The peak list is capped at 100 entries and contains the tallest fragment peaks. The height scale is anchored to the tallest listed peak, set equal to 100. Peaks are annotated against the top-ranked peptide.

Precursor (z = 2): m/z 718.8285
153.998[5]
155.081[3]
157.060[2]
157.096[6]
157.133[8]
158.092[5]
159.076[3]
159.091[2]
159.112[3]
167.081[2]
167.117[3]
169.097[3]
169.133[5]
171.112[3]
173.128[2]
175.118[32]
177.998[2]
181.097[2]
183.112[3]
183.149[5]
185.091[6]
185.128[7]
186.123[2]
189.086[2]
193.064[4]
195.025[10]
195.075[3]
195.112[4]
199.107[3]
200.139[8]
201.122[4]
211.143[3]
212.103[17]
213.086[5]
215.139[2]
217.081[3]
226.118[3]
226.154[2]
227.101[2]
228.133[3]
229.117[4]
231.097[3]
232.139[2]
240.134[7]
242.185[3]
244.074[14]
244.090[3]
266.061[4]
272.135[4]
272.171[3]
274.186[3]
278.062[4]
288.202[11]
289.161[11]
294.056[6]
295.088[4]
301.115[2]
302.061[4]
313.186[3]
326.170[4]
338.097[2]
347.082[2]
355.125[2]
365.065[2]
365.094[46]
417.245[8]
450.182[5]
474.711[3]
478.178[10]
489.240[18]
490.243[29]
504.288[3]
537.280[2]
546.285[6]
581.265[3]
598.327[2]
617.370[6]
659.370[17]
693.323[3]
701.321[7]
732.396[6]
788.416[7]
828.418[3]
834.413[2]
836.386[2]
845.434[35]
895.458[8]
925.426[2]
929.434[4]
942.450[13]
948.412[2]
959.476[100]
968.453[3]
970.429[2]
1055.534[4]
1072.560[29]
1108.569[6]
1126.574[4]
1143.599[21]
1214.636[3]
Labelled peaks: [(157.133, "internal AI-28"), (158.092, "y1-17"), (175.118, "y1"), (185.128, "internal AI"), (195.025, "a1"), (200.139, "internal IN-28"), (228.133, "internal IN"), (266.061, "a2"), (288.202, "y2"), (294.056, "b2"), (301.115, "internal NGE"), (347.082, "b3-18"), (365.094, "b3"), (417.245, "y3"), (450.182, "a4"), (478.178, "b4"), (546.285, "y4"), (659.370, "y5"), (788.416, "y6"), (845.434, "y7"), (942.450, "y8-17"), (959.476, "y8"), (1055.534, "y9-17"), (1072.560, "y9"), (1126.574, "y10-17"), (1143.599, "y10"), (1214.636, "y11")]
Top candidate: C[Cysteinyl]AAINGELEELR
Estimated probability: 0.90
Mods: cysteinylation on C1
Molecular formula: C57H97N17O22S2
Share of listed intensity explained: 56%
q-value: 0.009
Measured neutral mass: 1435.642 Da

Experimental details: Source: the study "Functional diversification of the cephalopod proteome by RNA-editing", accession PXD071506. The study covers Homo sapiens and Doryteuthis pealeii. The digesting enzyme was trypsin. Spectra were recorded on Orbitrap Exploris 480 using HCD fragmentation.